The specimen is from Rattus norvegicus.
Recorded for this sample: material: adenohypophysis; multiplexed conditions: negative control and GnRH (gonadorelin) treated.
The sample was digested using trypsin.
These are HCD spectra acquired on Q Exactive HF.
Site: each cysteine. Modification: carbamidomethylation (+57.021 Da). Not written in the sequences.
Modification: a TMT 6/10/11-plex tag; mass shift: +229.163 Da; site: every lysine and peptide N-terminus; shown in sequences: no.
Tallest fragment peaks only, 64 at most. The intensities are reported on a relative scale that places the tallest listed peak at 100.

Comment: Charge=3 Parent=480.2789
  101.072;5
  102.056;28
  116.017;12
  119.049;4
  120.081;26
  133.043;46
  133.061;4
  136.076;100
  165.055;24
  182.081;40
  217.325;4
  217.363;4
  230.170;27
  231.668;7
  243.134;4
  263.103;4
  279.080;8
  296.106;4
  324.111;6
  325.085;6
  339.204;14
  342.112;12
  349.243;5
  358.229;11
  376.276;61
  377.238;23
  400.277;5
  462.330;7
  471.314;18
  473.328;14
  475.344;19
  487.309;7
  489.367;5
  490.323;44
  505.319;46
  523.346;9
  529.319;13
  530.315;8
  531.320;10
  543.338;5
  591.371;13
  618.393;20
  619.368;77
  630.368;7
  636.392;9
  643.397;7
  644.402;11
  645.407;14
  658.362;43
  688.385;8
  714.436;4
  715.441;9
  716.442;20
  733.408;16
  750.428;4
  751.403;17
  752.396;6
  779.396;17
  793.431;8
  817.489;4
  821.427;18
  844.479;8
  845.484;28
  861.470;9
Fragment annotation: y1 (376.276) | y2 (505.319) | b2 (400.277) | b3 (529.319) | b4 (658.362) | b5 (821.427) | y2-H2O (487.309) | a4 (630.368) | a5 (793.431) | imm. E (102.056) | imm. Y (136.076) | intact tag (230.170)
Likeliest peptide: GLEEYLEK
Estimated confidence: 99%
Next best: none found
Mods: only the fixed ones
Molecular formula: C60[13C]8H109N11[15N]2O20
Calculated mass: 1437.8121 Da
Source protein: Sorting nexin-27 (Snx27, Q8K4V4)
Observed mass: 1437.815 Da